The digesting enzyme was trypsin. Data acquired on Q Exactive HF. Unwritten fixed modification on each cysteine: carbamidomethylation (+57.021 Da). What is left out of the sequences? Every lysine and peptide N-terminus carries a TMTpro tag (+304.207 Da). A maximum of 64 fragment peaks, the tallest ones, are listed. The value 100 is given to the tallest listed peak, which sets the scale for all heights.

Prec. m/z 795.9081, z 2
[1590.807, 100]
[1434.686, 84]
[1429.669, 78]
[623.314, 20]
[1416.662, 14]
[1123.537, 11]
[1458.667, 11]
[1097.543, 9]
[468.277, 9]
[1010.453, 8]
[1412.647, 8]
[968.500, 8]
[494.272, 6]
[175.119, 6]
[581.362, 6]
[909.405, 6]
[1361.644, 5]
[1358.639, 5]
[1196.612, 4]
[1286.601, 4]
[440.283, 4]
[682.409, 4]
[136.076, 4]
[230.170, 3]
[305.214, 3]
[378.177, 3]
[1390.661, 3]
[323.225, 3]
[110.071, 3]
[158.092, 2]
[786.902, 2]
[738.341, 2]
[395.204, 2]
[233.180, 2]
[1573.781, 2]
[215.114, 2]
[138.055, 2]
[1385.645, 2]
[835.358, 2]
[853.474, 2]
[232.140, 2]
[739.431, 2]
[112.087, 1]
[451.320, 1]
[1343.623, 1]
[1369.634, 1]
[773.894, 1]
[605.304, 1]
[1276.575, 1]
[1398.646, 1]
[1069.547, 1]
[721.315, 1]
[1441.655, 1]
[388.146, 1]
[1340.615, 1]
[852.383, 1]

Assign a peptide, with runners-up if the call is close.
- YLTGNDEVYGR - 99%

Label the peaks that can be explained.
175.119 y1+
232.140 y2+
395.204 y3+
494.272 y4+
623.314 y5+
738.341 y6+
852.383 y7+
909.405 y8+
1010.453 y9+
1123.537 y10+
468.277 b1+
581.362 b2+
682.409 b3+
739.431 b4+
853.474 b5+
968.500 b6+
1097.543 b7+
1196.612 b8+
158.092 y1-NH3+
215.114 y2-NH3+
378.177 y3-NH3+
605.304 y5-H2O+
721.315 y6-NH3+
835.358 y7-NH3+
440.283 a1+
1069.547 a7+
786.902 p-H2O++
1590.807 p+
388.146 int TGND
112.087 immonium R-NH3
136.076 immonium Y
305.214 intact tag

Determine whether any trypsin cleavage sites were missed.
Zero missed sites.

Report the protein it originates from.
Family with sequence similarity 171, member B (Fam171b, D3ZTG3), residues 510 to 520 (not unique: other genes encoding it, 1).

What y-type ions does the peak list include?
y1, y2, y3, y4, y5, y6, y7, y8, y9 and y10.